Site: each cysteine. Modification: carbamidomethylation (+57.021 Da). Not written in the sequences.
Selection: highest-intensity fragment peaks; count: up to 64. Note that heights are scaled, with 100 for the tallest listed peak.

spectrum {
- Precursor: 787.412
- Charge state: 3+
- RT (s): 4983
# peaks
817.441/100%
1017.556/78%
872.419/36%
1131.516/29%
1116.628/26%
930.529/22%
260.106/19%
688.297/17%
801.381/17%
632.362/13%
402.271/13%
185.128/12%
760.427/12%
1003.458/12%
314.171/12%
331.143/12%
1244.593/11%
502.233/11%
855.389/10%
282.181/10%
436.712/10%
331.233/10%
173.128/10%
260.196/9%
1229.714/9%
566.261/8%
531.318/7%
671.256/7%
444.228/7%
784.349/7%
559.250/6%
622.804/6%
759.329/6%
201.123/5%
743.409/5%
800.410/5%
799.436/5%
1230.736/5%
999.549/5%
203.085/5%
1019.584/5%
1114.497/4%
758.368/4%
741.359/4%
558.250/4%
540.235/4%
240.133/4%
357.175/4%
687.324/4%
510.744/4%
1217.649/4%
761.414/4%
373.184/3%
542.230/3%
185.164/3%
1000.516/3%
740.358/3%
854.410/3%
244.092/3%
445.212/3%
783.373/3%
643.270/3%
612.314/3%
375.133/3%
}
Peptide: LAEMNEIAMQLVSLGQTEAALK
Conf.: near certain
PTMs: none; Monoisotopic mass: 2359.2127 Da; Bonds covered: 19 of 21; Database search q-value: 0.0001; From protein: Spectrin alpha chain (PSYICH_LOCUS6512, A0A9P0G8J2); Residues: 1130-1151; Order taken from the database: L1-A2, L21-K22
Peak assignments: 173.128 [internal SL-CO], 185.128 [b2], 201.123 [internal SL], 203.085 [internal AM], 244.092 [internal NE], 260.106 [internal MQ], 260.196 [y2], 314.171 [b3], 331.143 [internal AMQ], 331.233 [y3], 357.175 [internal NEI], 375.133 [internal EMN], 402.271 [y4], 444.228 [internal IAMQ], 445.212 [b4], 531.318 [y5], 542.230 [b5-NH3], 559.250 [b5], 632.362 [y6], 688.297 [b6], 760.427 [y7], 783.373 [b7-H2O], 784.349 [b7-NH3], 799.436 [y8-H2O], 800.410 [y8-NH3], 801.381 [b7], 817.441 [y8], 854.410 [b8-H2O], 855.389 [b8-NH3], 872.419 [b8], 930.529 [y9], 999.549 [y10-H2O], 1003.458 [b9], 1017.556 [y10], 1114.497 [b10-NH3], 1116.628 [y11], 1131.516 [b10], 1229.714 [y12], 1244.593 [b11]

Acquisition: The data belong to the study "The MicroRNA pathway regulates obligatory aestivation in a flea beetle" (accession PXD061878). The specimen is from Psylliodes chrysocephalus. For digestion, trypsin was used. Mass spectrometer: Q Exactive. Fragmentation method: HCD.